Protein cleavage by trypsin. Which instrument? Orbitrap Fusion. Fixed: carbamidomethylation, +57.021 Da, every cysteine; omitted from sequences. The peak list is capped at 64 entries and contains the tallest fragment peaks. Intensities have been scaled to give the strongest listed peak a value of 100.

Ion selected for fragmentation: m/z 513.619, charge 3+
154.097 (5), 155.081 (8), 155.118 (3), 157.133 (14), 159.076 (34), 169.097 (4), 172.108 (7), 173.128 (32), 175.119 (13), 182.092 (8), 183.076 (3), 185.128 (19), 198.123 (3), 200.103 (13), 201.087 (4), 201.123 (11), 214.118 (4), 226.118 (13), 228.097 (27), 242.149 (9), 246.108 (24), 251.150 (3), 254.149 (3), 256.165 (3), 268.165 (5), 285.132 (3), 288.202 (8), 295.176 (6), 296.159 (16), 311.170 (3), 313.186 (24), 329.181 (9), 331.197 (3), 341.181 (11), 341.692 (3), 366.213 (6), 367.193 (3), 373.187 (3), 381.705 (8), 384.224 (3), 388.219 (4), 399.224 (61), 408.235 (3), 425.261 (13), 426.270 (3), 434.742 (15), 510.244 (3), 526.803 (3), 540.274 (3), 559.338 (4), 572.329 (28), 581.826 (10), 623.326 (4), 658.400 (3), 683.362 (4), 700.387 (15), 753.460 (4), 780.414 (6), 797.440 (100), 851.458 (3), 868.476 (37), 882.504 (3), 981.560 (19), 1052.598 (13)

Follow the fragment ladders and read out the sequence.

Taking the precursor at m/z 513.619 with its charge of 3+, we get a neutral mass of 1537.835 Da.

y series, C-terminal residue first, counted from water plus a proton (19.018):
y1 175.119: +156.101 = R
y2 288.202: +113.083 = L/I
y3 425.261: +137.059 = H
y4 572.329: +147.068 = F
y5 700.387: +128.058 = Q
y6 797.440: +97.053 = P
y7 868.476: +71.036 = A
y8 981.560: +113.084 = L/I
y9 1052.598: +71.038 = A
From the last y ion to the whole peptide (MH+): 486.24 = an unresolved gap

b fragments, read from the N-terminus, starting with one proton (1.007):
b2 159.076: +158.069 = perhaps A + S, or G + T (order unknown)
b3 246.108: +87.032 = S

Joining the ladders at b 246.108 and y 1052.598: 241.14 = perhaps L/I + Q (order unknown)

So far the sequence reads <gap 158.069>S<gap 241.14>ALAPQFHLR, with masses in place of the unread parts. L = Leu or Ile.

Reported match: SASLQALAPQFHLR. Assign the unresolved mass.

SA accounts for the 158.069 gap (calc. 158.069).
LQ accounts for the 241.14 gap (calc. 241.143).
Total: 1537.837 Da calculated, 1537.835 Da from the precursor.

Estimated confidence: very strong, 99%
Fragment matches: y6 = 797.440, y6^2 = 399.224, y7 = 868.476, b2 = 159.076, int(SL-CO) = 173.128, y4 = 572.329, b3-H2O = 228.097, b3 = 246.108, int(LQA) = 313.186, int(AL) = 185.128, y8 = 981.560, y7^2 = 434.742, y5 = 700.387, int(AL-CO) = 157.133, y9 = 1052.598, y3 = 425.261, int(QA) = 200.103, int(PQ) = 226.118, y1 = 175.119, int(SL) = 201.123, b4-H2O = 341.181, int(LQ) = 242.149, int(SLQ) = 329.181, y2 = 288.202, int(QA-CO) = 172.108, y6-NH3 = 780.414, y5-NH3 = 683.362, int(PQFHL) = 623.326, int(AP) = 169.097, int(ALA) = 256.165, int(PQ-CO) = 198.123, int(SLQ-H2O) = 311.170, int(PQF) = 373.187, y3-NH3 = 408.235, int(HL) = 251.150, int(PQFH) = 510.244, int(LQAL) = 426.270, int(QALA) = 384.224, b6-H2O = 540.274, int(FH) = 285.132, y9^2 = 526.803, y7-NH3 = 851.458